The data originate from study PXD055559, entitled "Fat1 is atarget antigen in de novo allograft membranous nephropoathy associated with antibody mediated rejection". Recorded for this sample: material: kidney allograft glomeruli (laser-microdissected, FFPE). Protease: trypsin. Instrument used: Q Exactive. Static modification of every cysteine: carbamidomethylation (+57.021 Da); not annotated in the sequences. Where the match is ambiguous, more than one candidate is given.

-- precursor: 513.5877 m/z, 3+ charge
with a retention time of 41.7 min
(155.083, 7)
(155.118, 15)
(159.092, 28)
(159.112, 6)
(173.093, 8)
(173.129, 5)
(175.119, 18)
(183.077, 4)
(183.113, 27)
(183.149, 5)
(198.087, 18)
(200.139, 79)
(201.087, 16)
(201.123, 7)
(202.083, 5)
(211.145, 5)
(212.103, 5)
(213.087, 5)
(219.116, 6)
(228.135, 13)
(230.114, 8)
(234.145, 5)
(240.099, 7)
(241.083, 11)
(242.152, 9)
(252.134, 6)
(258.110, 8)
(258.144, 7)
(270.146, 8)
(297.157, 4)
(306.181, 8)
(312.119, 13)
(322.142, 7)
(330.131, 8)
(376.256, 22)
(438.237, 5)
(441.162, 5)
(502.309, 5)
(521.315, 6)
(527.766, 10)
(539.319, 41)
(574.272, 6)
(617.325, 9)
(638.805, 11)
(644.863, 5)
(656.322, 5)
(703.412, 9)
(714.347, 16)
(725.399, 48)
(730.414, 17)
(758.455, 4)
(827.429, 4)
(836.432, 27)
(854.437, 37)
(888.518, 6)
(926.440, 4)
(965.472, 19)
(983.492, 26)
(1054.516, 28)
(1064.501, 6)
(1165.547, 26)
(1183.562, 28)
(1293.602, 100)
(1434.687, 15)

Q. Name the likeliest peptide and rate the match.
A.
1) NLQEAEEWYK(me)SK | 90%

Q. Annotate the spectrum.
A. 159.092 [W immonium], 173.093 [int(EA-CO)], 183.077 [int(EA-H2O)], 200.139 [a2], 201.087 [int(EA)], 228.135 [b2], 230.114 [int(QE-CO)], 234.145 [y2], 240.099 [int(QE-H2O)], 242.152 [int(LQ)], 258.110 [int(QE)], 306.181 [int(YK(me))], 312.119 [int(EAE-H2O)], 330.131 [int(EAE)], 376.256 [y3], 521.315 [y4-H2O], 527.766 [y8 2+], 539.319 [y4], 656.322 [y10 2+], 725.399 [y5], 836.432 [y6-H2O], 854.437 [y6], 965.472 [y7-H2O], 983.492 [y7], 1054.516 [y8], 1165.547 [y9-H2O], 1183.562 [y9], 1293.602 [y10-H2O]

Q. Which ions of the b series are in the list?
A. b2.

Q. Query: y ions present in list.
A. y2, y3, y4, y5, y6, y7, y8, y9 and y10.

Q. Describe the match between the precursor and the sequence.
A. theoretical_mz=513.5877; error=0.0 ppm.